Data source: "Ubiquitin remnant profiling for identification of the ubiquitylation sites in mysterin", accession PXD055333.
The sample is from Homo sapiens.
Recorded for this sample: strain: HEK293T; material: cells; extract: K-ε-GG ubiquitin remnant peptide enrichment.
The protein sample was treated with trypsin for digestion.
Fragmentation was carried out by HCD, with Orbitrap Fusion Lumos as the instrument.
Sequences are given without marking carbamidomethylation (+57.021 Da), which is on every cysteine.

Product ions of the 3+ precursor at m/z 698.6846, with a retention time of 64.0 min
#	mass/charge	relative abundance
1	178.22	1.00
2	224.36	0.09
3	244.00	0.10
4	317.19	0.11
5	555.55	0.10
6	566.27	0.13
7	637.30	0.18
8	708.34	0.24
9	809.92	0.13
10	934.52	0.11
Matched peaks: 708.34 is y7; 637.30 is y6; 566.27 is y5; 934.52 is y9
Peptide call: SGLGTAEMNGK[GG]LIAAGGYNR (confidence 60%); something unlisted (confidence 40%)
Neutral mass: 2093.032 Da